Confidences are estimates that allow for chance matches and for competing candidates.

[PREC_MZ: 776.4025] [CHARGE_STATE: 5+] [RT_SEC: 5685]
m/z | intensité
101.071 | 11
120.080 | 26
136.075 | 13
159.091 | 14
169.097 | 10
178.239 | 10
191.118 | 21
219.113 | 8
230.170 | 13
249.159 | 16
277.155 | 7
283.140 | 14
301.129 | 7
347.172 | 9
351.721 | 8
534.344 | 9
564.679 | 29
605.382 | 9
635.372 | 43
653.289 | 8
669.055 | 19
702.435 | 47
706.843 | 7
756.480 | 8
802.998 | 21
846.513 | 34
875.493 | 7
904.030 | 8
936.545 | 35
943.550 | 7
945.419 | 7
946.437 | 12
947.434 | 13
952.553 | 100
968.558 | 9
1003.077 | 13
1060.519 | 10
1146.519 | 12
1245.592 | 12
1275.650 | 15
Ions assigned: 952.553 y14(2+); 702.435 y5; 635.372 y14(3+); 936.545 y7; 846.513 y12(2+); 564.679 y12(3+); 120.080 Imm-F; 191.118 a2; 802.998 y11(2+); 669.055 y15(3+); 283.140 int PAN; 159.091 Imm-W; 1003.077 y15(2+); 230.170 cleaved tag; 1146.519 b10; 1245.592 b11; 101.071 Imm-Q; 169.097 int PA; 534.344 y3; 605.382 y4; 347.172 b3; 219.113 b2; 351.721 y5(2+); 904.030 y13(2+); 301.129 int NW; 943.550 y14-H2O(2+)
Leading candidate: AFQFVETHGEVC(cam)PANWTPDSPTIK(tmt)PHPAASK(tmt)
Estimated probability: 90%
Competing matches: none
Calculated mass: 3876.9663 Da
Mass error: +2.5 ppm
Share of listed intensity explained: 79%
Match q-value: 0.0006
Measured neutral mass: 3876.976 Da
Residues whose order the peaks leave open: A1-F2, F4-E10, C12-W16, P21-K24, P25-H26, A29-K31

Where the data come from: Sampled organism(s): Felis catus. Recorded for this sample: material: kidney medulla. Digestion enzyme: trypsin. What were the spectra measured on? Orbitrap Fusion Lumos.